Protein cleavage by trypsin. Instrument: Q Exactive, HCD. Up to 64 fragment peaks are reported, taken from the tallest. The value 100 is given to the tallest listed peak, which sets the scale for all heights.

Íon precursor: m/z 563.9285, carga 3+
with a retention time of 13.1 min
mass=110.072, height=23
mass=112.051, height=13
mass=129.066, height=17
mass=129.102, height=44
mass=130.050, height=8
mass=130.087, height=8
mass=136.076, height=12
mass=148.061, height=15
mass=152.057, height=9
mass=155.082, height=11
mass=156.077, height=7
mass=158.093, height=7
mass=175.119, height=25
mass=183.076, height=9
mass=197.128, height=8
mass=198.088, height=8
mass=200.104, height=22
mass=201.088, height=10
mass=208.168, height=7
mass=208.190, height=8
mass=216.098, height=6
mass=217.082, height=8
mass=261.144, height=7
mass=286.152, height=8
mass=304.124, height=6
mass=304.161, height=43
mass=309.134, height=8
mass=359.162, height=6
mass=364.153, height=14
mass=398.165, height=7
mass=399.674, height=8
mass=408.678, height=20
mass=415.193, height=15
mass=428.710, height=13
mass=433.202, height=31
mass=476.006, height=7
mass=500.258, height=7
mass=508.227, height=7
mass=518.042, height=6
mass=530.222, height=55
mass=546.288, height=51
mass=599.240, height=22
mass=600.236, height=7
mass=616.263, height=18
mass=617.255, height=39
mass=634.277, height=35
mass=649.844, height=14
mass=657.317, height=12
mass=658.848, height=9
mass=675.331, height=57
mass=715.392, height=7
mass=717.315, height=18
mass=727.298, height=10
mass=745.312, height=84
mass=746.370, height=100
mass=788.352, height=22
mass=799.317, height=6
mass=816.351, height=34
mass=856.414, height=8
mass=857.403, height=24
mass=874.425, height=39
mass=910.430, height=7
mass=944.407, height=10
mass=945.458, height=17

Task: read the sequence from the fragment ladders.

The 3+ precursor at m/z 563.9285 corresponds to a neutral mass of 1688.764 Da.

y series, reading in from the C-terminus, initial value water plus a proton (19.018):
y1 175.119: +156.101 = R
y2 304.161: +129.042 = E
y3 433.202: +129.041 = E
y4 546.288: +113.086 = L/I
y5 675.331: +129.043 = E
y6 746.370: +71.039 = A
y7 874.425: +128.055 = Q
y8 945.458: +71.033 = A
Final y -> MH+: 744.31 = a stretch of undetermined residues

b series, N-terminal end first, starting from the mass of a proton (1.007):
b2 286.152: +285.145 = a gap (could be E + R, or V + W, in either order)
b3 415.193: +129.041 = E
b4 530.222: +115.029 = D
b5 617.255: +87.033 = S
b6 745.312: +128.057 = Q
b7 816.351: +71.039 = A
b8 944.407: +128.056 = Q

These steps get as far as <gap 285.145>EDSQAQAELEER, leaving the gaps open. L = Leu or Ile.

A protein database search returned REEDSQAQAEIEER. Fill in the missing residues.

285.145: RE, 285.144 by calculation
Total: 1688.760 Da calculated, 1688.764 Da from the precursor.

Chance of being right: 99%
Fragment assignments: y_1-NH3 158.093 | y_1 175.119 | int AE-H2O 183.076 | int SQ-H2O 198.088 | int QA 200.104 | int AE 201.088 | int SQ 216.098 | b_2 286.152 | y_2 304.161 | b_5++ 309.134 | b_6-H2O++ 364.153 | b_3-NH3 398.165 | b_7-H2O++ 399.674 | b_7++ 408.678 | b_3 415.193 | y_7-H2O++ 428.710 | y_3 433.202 | b_9++ 508.227 | b_4 530.222 | y_4 546.288 | b_5-H2O 599.240 | b_5-NH3 600.236 | b_5 617.255 | y_5-H2O 657.317 | y_5 675.331 | a_6 717.315 | b_6-H2O 727.298 | b_6 745.312 | y_6 746.370 | a_7 788.352 | b_7-NH3 799.317 | b_7 816.351 | y_7-H2O 856.414 | y_7-NH3 857.403 | y_7 874.425 | b_8 944.407 | y_8 945.458